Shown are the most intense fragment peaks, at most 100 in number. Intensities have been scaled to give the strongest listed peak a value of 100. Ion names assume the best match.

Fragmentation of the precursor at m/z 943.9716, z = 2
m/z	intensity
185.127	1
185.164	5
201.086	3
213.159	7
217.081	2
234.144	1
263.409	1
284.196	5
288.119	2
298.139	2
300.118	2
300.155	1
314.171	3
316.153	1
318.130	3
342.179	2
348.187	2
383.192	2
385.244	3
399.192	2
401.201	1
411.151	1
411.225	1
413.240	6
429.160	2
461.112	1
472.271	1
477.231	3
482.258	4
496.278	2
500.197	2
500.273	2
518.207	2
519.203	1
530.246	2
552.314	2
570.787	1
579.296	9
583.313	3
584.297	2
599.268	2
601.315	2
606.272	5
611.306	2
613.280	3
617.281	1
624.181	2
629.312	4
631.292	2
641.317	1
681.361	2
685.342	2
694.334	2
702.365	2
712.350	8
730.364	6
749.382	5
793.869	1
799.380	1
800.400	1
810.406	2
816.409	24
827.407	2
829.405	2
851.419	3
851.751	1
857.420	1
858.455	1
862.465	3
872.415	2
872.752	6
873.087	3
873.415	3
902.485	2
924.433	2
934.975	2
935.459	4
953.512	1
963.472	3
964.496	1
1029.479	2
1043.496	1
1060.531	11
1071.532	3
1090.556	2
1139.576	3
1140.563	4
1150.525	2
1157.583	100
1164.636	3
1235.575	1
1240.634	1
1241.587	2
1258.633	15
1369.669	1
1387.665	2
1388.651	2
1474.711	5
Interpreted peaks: y2 +SK = 234.144 | y3 +N = 348.187 | y4 +E = 477.231 | y5 +E = 606.272 | y7 +PI = 816.409 | y8 +F = 963.472 | y9 +P = 1060.531 | y10 +P = 1157.583 | y10++ = 579.296 | y11 +T = 1258.633 | y12 +E = 1387.665 | y12++ = 694.334 | y13 +S = 1474.711 | b2 +VL = 213.159 | b3 +A = 284.196 | b4 +E = 413.240 | b5 +S = 500.273 | b6 +E = 629.312 | b7 +T = 730.364 | b8 +P = 827.407 | b10 +PF = 1071.532 | y7-NH3 = 799.380 | y9-NH3 = 1043.496 | y10-H2O = 1139.576 | y10-NH3 = 1140.563 | y10-NH3++ = 570.787 | y11-H2O = 1240.634 | y11-NH3 = 1241.587 | y12-H2O = 1369.669 | y12-H2O++ = 685.342 | y14-NH3++ = 793.869 | b5-H2O = 482.258 | b6-H2O = 611.306 | b7-H2O = 712.350 | a2 = 185.164 | a4 = 385.244 | a6 = 601.315 | a7 = 702.365 | p-H2O++ = 934.975 | p-NH3++ = 935.459 | internal LA = 185.127 | internal AE = 201.086 | internal ES = 217.081 | internal AES = 288.119 | internal SET-H2O = 300.118 | internal LAE = 314.171 | internal SET = 318.130 | internal PPF = 342.179 | internal LAES = 401.201 | internal PPFPI = 552.314 | internal PPFPIE = 681.361
Peptide: VLAESETPPFPIEENSK
Est. probability: 0.99
PTMs: none | Theoretical neutral mass: 1885.9309 Da | Mass error: -1.2 ppm | Matched intensity: 76% | Backbone bonds with an ion: 13 of 16 | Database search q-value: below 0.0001 | Neutral mass: 1885.929 Da

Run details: The sample: material: cell lysate; treatment: vehicle (DMSO); time: 4 h. The proteins were cleaved with trypsin. Instrument of acquisition: Orbitrap Fusion.